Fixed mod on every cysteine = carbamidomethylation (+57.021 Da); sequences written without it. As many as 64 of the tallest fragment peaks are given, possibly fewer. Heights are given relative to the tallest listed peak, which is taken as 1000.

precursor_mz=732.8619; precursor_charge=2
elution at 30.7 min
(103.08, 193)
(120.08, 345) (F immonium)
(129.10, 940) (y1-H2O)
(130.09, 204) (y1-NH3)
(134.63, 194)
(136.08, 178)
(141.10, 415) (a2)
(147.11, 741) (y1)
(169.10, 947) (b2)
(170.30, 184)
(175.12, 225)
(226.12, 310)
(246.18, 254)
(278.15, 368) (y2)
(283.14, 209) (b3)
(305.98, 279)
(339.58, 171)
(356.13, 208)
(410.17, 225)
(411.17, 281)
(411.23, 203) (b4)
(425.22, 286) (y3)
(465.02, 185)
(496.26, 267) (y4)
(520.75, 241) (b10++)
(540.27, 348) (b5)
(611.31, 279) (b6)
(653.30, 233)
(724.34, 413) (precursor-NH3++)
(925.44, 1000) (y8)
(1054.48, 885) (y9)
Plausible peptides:
1. [Delta:H(2)C(2)]-AANKEATQEAFMK (confidence 90%)
PTMs: an acetaldehyde adduct on the N-terminus | Theoretical neutral mass: 1463.7079 Da | Mass error: +0.9 ppm | Intensity explained: 72% | Backbone bonds with an ion: 9 of 12 | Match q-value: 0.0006 | Protein match: Fructose-bisphosphate aldolase B (ALDOB, P05062) | Residues: 318-330 | Residues the ladder does not order: A1-A2, T7-E9

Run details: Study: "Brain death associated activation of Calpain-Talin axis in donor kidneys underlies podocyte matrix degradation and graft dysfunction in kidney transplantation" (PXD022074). Derived from Homo sapiens. Experimental condition: run type: fraction series; material: kidney cortex biopsy, pooled; fraction: gel slice 15. The digesting enzyme was trypsin. Acquisition instrument: Q Exactive HF.